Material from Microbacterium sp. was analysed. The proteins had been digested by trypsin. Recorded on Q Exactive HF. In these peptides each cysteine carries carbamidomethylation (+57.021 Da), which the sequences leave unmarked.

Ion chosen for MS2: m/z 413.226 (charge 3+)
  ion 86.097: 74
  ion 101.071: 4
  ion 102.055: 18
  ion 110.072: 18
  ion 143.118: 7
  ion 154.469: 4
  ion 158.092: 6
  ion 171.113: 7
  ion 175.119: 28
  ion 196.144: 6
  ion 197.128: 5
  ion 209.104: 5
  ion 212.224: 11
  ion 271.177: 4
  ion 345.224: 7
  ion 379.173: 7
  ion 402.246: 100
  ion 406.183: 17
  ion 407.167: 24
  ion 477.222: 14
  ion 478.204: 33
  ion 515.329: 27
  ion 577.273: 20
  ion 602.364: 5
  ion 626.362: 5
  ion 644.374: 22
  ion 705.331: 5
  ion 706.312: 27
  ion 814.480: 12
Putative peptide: QSAHAVEIGGIR
Probability correct: 99%
Mods: none; Theoretical neutral mass: 1236.6575 Da; Intensity explained: 93%; Precursor neutral mass: 1236.656 Da; Order not fixed by the main ion series: Q1-H4, A5-V6, G10-I11
Annotated peaks: 86.10 -> immonium L/I, 101.07 -> a1, 102.06 -> immonium E, 110.07 -> immonium H, 143.12 -> internal-AV-28, 158.09 -> y1-17, 171.11 -> internal-AV, 175.12 -> y1, 209.10 -> internal-AH, 271.18 -> y2-17, 345.22 -> y3, 402.25 -> y4, 406.18 -> b4-18, 407.17 -> b4-17, 477.22 -> b5-18, 478.20 -> b5-17, 515.33 -> y5, 577.27 -> b6-17, 626.36 -> y6-18, 644.37 -> y6, 705.33 -> b7-18, 706.31 -> b7-17, 814.48 -> y8